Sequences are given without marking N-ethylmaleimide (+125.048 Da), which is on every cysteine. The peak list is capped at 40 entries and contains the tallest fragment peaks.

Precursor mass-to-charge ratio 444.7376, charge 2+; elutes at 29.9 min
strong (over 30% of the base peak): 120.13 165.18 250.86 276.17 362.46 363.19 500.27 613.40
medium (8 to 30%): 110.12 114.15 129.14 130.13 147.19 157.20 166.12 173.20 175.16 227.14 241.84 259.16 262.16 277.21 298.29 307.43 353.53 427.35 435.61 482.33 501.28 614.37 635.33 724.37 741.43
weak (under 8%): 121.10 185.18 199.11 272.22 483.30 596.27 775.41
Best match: [+42.0106]-AKEELEK
Estimated probability: 0.50
Runners-up: LQEELEK, probability 0.40
Another sequence also explains some of the peaks.
Neutral mass: 887.461 Da
Identified fragments (top candidate): b1 (114.15); y1-H2O (129.14); y1 (147.19); b4²⁺ or y4-H2O²⁺ (250.86); y2-NH3 (259.16); y2 (276.17); b5²⁺ (307.43); p-H2O²⁺ (435.61); b4-H2O (482.33); b4 (500.27); b5-NH3 (596.27); b5 (613.40); b5 iso1 (614.37); b6-H2O (724.37); y6 (775.41)

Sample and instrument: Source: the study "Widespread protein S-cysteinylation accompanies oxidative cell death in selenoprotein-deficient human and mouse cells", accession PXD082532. The study covers Homo sapiens and Mus musculus. The study asks whether disrupting selenocysteine metabolism upstream of GPX4 drives oxidative cell death, measuring protein S-cysteinylation. PSTK-knockout human HT-1080 cells and Txnrd1-knockout mouse Pfa1 cells were treated with or without buthionine sulfoximine to deplete glutathione, in the presence of liproxstatin-1, and cysteinylated, NEM-capped and unmodified cysteines were quantified in the same run. Experimental condition: extract: in-gel tryptic digest. Proteolytic enzyme: trypsin. Recorded with HCD fragmentation (instrument: Orbitrap Fusion Lumos). Fragments were measured at unit resolution, so match them within 0.5 m/z.